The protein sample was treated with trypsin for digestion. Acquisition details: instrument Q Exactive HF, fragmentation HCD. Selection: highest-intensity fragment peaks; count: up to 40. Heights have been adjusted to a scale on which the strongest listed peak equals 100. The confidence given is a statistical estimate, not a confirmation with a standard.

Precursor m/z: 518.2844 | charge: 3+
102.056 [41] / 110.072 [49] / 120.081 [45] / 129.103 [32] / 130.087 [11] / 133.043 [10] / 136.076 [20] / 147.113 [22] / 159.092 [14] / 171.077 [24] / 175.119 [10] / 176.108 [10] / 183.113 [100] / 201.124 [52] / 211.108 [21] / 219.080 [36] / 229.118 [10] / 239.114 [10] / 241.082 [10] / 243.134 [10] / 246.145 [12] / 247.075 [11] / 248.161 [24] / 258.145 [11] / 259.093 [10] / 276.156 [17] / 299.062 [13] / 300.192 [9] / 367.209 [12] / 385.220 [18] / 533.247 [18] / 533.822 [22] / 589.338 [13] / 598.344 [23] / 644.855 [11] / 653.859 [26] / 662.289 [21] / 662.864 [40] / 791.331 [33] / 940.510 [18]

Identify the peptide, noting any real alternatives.
1. EVEELRADLIHTK - 99%

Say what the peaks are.
147.113 is y1; 248.161 is y2; 385.220 is y3; 533.822 is y9++; 598.344 is y10++; 662.864 is y11++; 229.118 is b2; 129.103 is y1-H2O; 130.087 is y1-NH3; 367.209 is y3-H2O; 589.338 is y10-H2O++; 653.859 is y11-H2O++; 211.108 is b2-H2O; 102.056 is a1; 201.124 is a2; 239.114 is int. HT; 241.082 is int. EE-H2O; 243.134 is int. EL; 259.093 is int. EE; 110.072 is H immonium